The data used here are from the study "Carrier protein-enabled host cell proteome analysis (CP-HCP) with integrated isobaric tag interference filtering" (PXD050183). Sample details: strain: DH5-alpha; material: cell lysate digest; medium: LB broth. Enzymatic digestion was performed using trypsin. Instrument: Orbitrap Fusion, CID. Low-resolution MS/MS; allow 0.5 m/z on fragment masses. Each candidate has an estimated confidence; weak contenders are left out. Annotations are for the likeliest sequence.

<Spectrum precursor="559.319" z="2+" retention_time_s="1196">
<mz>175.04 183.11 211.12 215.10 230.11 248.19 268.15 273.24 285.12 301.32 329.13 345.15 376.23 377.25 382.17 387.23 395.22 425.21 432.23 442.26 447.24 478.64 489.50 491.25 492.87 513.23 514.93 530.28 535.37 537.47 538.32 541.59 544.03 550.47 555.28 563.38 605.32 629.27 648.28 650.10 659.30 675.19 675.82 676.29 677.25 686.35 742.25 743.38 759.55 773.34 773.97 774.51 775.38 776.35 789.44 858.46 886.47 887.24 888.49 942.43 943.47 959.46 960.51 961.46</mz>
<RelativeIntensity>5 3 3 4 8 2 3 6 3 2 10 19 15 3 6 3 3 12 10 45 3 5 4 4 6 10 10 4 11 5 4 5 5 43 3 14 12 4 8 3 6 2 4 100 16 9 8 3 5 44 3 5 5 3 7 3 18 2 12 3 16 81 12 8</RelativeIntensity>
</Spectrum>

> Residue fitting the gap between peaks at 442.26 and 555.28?
A gap of 113.02 fits leucine or isoleucine (L/I), residue mass 113.08.

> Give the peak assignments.
ion	m/z
y1	175.04
y4	442.26
y5	555.28
y6	686.35
b2	432.23
b3	563.38
b4	676.29
b6	886.47
b7	943.47
y2-NH3	215.10
y4-NH3	425.21
a3	535.37
a4	648.28
a6	858.46
y3 or b1	345.15
y7 or b5	773.34
prec-H2O 2+	550.47
b4 iso1	677.25

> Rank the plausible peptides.
#1 [+229.1629]-DSMIPIGR | near certain, 99%

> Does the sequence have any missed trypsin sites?
None.

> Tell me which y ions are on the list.
y1, y4, y5 and y6.